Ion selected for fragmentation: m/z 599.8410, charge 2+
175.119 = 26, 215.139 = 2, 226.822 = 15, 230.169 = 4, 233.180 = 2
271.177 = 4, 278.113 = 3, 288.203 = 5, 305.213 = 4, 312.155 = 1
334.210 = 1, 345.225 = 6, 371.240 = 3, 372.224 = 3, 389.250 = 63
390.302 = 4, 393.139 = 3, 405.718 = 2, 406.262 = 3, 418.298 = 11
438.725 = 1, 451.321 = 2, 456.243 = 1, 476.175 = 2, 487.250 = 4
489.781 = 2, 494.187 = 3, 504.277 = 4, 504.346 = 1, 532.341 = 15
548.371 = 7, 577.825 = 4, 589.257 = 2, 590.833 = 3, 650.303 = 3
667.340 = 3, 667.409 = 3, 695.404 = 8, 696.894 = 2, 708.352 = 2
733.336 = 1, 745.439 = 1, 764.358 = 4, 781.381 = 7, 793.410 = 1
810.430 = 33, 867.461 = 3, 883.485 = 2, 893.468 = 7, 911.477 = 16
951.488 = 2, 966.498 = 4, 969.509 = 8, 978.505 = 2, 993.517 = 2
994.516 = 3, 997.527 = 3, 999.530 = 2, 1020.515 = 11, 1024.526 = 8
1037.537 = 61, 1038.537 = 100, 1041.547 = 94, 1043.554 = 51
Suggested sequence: (tmtpro)-LNYDTIR [weak]; (tmtpro)-INYDTIR [weak]
Fragment assignments under the best match:
175.119 y1
271.177 y2-NH3
288.203 y2
305.213 cleaved tag
371.240 y3-H2O
372.224 y3-NH3
389.250 y3
390.302 a1
393.139 int. NYD
418.298 b1
487.250 y4-NH3
494.187 int. NYDT
504.277 y4
504.346 a2
532.341 b2
590.833 parent-H2O(2+)
667.340 y5
667.409 a3
695.404 b3
764.358 y6-NH3
781.381 y6
793.410 b4-NH3
810.430 b4
883.485 a5
893.468 b5-H2O
911.477 b5

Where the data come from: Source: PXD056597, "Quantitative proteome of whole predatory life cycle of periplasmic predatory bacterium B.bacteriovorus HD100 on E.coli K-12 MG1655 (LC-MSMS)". The sample analysed here came from Bdellovibrio bacteriovorus HD100. Sample details: strain: HD100 and K-12 MG1655; material: cell pellet; genotype: wild type; medium: Ca/HEPES buffer. Enzyme: trypsin. Run on Orbitrap Fusion Lumos.